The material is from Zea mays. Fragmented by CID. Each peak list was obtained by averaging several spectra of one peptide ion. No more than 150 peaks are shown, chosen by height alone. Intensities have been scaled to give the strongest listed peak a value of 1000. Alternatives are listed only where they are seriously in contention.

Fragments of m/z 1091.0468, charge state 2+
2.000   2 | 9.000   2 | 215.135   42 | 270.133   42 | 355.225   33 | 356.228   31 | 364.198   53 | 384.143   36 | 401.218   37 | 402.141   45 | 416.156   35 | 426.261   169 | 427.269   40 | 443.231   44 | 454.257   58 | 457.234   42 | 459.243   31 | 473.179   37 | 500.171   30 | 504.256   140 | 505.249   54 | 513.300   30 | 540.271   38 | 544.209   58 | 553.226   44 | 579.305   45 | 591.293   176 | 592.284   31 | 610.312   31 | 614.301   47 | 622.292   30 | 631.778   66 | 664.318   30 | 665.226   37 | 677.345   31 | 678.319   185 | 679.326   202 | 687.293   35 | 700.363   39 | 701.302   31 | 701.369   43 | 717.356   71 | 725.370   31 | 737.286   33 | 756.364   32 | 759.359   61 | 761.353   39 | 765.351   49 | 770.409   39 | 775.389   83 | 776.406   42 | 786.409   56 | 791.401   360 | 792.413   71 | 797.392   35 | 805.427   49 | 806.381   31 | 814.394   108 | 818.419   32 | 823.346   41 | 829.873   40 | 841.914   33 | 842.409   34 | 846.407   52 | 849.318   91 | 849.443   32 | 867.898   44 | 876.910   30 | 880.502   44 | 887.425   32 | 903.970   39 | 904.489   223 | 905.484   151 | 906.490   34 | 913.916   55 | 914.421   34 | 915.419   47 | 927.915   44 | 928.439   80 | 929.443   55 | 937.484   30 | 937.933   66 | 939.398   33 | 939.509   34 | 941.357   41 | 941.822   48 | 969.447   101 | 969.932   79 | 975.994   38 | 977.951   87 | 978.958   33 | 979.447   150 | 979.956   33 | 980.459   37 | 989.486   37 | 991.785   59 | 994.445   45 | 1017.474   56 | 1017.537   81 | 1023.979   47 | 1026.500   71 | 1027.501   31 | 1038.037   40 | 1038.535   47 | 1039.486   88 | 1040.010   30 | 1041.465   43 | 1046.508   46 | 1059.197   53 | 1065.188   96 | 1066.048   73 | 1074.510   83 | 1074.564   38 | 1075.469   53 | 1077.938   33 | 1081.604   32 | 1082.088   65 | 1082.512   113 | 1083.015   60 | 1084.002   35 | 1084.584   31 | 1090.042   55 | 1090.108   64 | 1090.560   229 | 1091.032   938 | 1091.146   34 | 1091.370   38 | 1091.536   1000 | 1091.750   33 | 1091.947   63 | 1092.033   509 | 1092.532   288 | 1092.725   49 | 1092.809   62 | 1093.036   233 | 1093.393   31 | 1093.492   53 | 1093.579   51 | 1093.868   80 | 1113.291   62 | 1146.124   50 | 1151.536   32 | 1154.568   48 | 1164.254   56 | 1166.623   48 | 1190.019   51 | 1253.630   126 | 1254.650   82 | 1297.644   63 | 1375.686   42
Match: LLQASDWNYWLLSSDLEK - 99%
Modifications: none
Monoisotopic mass: 2180.0790 Da
Bond coverage: 11 of 17
Order not fixed by the main ion series: D6-W7, Y9-W10, D15-K18
Identified fragments: [(355.225, "b3"), (416.156, "internal-DWN"), (426.261, "b4"), (427.269, "b4 13C"), (504.256, "y4"), (513.300, "b5"), (591.293, "y5"), (610.312, "b6-18"), (678.319, "y6"), (786.409, "a7"), (791.401, "y7"), (792.413, "y7 13C"), (797.392, "b7-17"), (814.394, "b7"), (904.489, "y8"), (905.484, "y8 13C"), (906.490, "y8 13C2"), (913.916, "y15(2+)"), (914.421, "y15(2+) 13C"), (928.439, "b8"), (929.443, "b8 13C"), (969.447, "y16-17(2+)"), (977.951, "y16(2+)"), (1082.512, "prec-17(2+)"), (1083.015, "prec-17(2+) 13C"), (1091.032, "prec(2+)"), (1091.536, "prec(2+) 13C"), (1092.033, "prec(2+) 13C2"), (1092.532, "prec(2+) 13C3"), (1253.630, "y10"), (1254.650, "y10 13C")]